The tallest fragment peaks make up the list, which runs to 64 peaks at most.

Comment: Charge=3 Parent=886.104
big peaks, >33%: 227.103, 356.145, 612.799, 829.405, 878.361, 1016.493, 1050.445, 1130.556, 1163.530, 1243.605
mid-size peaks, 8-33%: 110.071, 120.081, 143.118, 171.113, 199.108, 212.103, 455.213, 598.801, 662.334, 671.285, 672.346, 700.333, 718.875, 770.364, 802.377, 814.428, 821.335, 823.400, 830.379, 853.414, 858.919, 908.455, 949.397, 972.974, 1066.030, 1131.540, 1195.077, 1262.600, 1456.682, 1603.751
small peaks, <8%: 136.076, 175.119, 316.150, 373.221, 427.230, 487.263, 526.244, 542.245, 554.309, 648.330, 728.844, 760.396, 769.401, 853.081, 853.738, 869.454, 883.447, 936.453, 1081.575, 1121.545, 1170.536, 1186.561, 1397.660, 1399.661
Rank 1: VAPEEVSEVIFGHVLTAGC[+45.9877]GQNPTR (confident, 99%)
Formula: C114H182N32O37S2
Cleavages seen: 22 of 24
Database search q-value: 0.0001
Observed mass: 2655.290 Da
Peak annotations:
110.071,H immonium
120.081,F immonium
143.118,a2+
171.113,b2+
175.119,y1+
199.108,int(PT)
212.103,int(NP)
227.103,int(PE)
316.150,int(EVS)
356.145,int(PEE)
373.221,y3+
455.213,int(PEEV)
487.263,y4+
542.245,int(PEEVS)
671.285,int(PEEVSE)
672.346,y6+
700.333,y13++
728.844,y14++
802.377,y15++
821.335,y7+
829.405,y23+++
853.081,y24+++
853.414,y24+++ 13C
858.919,y16++
878.361,y8+
908.455,y17++
949.397,y9+
972.974,y18++
1016.493,y19++
1050.445,y10+
1066.030,y20++
1121.545,y21-H2O++
1130.556,y21++
1163.530,y11+
1186.561,y22-NH3++
1195.077,y22++
1243.605,y23++
1262.600,y12+
1399.661,y13+
1456.682,y14+
1603.751,y15+

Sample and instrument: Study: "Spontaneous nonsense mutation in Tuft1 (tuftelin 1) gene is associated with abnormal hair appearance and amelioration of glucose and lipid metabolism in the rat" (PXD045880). Sample source (organism): Rattus norvegicus. Recorded for this sample: strain: BXH6 recombinant inbred; material: liver; genotype: Tuft1 nonsense mutant. Proteolysis: trypsin. Fragmentation was carried out by HCD, with Orbitrap Exploris 480 as the instrument.